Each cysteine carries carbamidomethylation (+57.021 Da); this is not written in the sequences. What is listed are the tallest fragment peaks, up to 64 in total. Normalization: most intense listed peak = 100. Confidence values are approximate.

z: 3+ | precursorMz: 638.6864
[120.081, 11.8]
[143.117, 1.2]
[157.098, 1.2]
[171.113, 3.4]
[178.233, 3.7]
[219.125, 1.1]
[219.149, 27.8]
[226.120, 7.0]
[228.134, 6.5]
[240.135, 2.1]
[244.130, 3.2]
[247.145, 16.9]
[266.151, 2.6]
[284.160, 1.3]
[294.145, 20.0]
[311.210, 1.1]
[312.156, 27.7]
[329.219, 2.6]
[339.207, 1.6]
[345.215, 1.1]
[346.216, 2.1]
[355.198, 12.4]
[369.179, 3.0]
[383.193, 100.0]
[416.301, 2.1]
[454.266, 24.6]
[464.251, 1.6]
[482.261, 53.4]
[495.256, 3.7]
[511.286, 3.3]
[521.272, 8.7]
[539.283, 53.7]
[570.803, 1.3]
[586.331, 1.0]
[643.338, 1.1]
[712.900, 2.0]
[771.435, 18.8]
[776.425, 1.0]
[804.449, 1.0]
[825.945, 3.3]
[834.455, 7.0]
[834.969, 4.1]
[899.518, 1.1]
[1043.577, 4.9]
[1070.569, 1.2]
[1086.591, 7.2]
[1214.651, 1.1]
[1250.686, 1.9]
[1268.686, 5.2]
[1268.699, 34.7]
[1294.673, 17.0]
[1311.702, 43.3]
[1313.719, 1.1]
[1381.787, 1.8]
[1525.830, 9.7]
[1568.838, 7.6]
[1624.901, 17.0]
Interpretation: VFVGSLPQGSK(+43.01)PEELRK
Est. probability: 75%
Competing matches: -
Explained peaks:
imm F	120.081
a2	219.149
VGS-H2O internal	226.120
VGS internal	244.130
b2	247.145
b3	346.216
GSLP internal	355.198
y3	416.301
y12++	712.900
y6	771.435
y14-NH3++	776.425
y15-NH3++	825.945
y15++	834.455
y9	1086.591
y10	1214.651
y11-NH3	1294.673
y11	1311.702
y14	1568.838

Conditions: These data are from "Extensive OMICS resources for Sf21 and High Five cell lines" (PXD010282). The study covers Spodoptera frugiperda and Trichoplusia ni. Sample details: strain: High Five; material: cells; extract: tryptic peptides, high pH reversed-phase prefractionated; method: MaxQuant Andromeda peak list, HCD FTMS. The proteins had been digested by trypsin. Fragments with a clear isotope pattern were recalculated as singly charged ions.